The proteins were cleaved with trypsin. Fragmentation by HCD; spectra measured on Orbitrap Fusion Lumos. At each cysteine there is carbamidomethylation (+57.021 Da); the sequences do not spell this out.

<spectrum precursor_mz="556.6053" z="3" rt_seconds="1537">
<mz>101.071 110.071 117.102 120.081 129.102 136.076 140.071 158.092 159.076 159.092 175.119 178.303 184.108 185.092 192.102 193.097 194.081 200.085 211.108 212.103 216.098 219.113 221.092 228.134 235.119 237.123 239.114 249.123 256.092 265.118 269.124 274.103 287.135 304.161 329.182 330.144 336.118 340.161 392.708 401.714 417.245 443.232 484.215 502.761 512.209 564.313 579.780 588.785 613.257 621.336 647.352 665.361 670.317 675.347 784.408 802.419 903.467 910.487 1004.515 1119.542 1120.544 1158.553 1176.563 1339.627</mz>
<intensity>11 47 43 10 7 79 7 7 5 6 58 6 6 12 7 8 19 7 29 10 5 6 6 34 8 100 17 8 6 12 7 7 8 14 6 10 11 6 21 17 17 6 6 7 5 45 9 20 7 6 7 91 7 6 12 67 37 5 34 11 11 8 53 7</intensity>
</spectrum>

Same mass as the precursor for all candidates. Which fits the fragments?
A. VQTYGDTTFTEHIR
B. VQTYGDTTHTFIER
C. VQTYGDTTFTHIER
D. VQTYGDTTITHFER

B
Matched fragment ions of the b and y series: 13 for A, 17 for B, 15 for C and 14 for D.

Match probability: 0.99
Peak assignments: 101.071 (immonium Q) | 110.071 (immonium H) | 120.081 (immonium F) | 136.076 (immonium Y) | 158.092 (y1-NH3) | 175.119 (y1) | 193.097 (int(YG-CO)) | 211.108 (b2-NH3) | 221.092 (int(YG)) | 228.134 (b2) | 237.123 (int(TY-CO)) | 239.114 (int(TH)) | 249.123 (int(TF)) | 256.092 (int(GDT-H2O)) | 265.118 (int(TY)) | 274.103 (int(GDT)) | 287.135 (y2-NH3) | 304.161 (y2) | 329.182 (b3) | 336.118 (int(YGD)) | 340.161 (int(TTH)) | 392.708 (y6-H2O^2) | 401.714 (y6^2) | 417.245 (y3) | 443.232 (y7-H2O^2) | 502.761 (y8^2) | 564.313 (y4) | 579.780 (y10-H2O^2) | 588.785 (y10^2) | 647.352 (y5-H2O) | 665.361 (y5) | 670.317 (y11^2) | 784.408 (y6-H2O) | 802.419 (y6) | 903.467 (y7) | 1004.515 (y8) | 1119.542 (y9) | 1120.544 (y9 isotope) | 1158.553 (y10-H2O) | 1176.563 (y10) | 1339.627 (y11)